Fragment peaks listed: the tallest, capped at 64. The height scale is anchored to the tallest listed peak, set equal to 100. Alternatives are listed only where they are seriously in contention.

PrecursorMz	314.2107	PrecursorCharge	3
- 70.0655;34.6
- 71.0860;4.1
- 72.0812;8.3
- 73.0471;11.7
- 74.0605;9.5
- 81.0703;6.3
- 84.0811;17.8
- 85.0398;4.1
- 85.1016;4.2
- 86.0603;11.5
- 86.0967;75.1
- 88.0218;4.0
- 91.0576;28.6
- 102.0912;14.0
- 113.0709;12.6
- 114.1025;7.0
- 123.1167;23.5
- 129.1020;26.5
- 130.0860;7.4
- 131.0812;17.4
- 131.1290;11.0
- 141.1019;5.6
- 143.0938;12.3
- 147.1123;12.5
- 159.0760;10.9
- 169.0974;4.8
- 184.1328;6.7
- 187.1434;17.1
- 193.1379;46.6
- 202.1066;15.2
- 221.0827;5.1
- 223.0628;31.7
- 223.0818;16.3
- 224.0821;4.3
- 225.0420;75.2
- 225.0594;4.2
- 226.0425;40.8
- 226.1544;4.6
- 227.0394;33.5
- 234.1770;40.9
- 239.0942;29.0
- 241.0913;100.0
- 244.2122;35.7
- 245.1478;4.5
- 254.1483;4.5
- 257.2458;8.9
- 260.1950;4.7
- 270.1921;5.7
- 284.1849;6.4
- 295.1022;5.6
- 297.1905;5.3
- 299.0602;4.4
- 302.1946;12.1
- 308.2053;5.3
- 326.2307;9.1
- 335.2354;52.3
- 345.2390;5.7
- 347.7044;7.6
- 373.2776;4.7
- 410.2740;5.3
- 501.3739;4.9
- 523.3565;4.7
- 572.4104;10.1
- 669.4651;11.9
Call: GTLPAKLLK, 0.99
Modifications: none
Precursor mass error: -1.5 ppm
Share of listed intensity explained: 32%
Bonds covered: 7 of 8
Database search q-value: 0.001
From protein: Prostaglandin reductase 3 (PTGR3, Q8N4Q0)
Species: Homo sapiens
Observed mass: 939.610 Da
Residues the ladder does not order: G1-T2
Assignments:
86.0967 immonium L/I
335.2354 y6++
70.0655 immonium P
129.1020 y1-H2O
84.0811 immonium K-NH3
131.0812 a2
187.1434 y3++
147.1123 y1
669.4651 y6
159.0760 b2
572.4104 y5
74.0605 y1++
130.0860 y1-NH3
297.1905 internal PAK
410.2740 internal LPAK
308.2053 precursor-H2O+++
501.3739 y4
260.1950 y2
523.3565 internal PAKLL
373.2776 y3
254.1483 b3-H2O

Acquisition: This sample is of Homo sapiens origin. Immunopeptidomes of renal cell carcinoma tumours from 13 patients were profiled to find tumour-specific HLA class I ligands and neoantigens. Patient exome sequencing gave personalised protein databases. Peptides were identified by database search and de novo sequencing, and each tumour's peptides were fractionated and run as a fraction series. Sample details: material: kidney tumour tissue; clinical group: renal cell carcinoma; extract: HLA class I immunopeptides (W6/32 immunoprecipitation); fraction: 2. No protease step here; the peptides were measured undigested. Spectra from Q Exactive HF.